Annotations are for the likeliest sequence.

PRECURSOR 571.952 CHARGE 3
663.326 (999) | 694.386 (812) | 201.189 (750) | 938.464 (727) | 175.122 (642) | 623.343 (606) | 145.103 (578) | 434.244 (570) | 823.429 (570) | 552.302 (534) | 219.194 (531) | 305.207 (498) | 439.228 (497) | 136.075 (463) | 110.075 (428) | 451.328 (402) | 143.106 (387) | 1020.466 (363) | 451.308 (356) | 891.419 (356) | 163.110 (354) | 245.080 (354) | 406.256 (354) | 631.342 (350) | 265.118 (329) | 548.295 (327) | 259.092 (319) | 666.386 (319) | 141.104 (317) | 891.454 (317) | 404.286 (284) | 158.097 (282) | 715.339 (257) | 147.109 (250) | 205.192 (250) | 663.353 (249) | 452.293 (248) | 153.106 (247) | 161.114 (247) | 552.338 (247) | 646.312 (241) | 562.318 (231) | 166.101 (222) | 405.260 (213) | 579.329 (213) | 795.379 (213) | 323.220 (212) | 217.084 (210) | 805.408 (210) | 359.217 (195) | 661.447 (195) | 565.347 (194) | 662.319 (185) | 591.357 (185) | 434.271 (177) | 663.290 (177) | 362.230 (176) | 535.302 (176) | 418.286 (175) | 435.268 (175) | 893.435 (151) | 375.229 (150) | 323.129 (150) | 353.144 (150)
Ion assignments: 175.122 = y1, 439.228 = y3, 623.343 = y5, 694.386 = y6, 823.429 = y7, 938.464 = y8, 548.295 = b2, 663.326 = b3, 891.419 = b5, 1020.466 = b6, 805.408 = y7-H2O, 406.256 = a1, 136.075 = imm Y
Suggested sequence: (+304.21)-ENDLDEAALYTR (almost certain, 99%)
Modifications: an iTRAQ 8-plex tag on the N-terminus
Share of listed intensity explained: 32%
Bonds covered: 8 of 11
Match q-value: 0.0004
Neutral mass: 1712.834 Da

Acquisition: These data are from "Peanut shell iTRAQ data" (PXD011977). Sample source (organism): Arachis hypogaea. The sample: run type: fraction series; material: shell; extract: high-pH reversed-phase peptide fraction; itraq channels: mixed treatment conditions. The protease here was trypsin. The peptides were measured on TripleTOF 5600.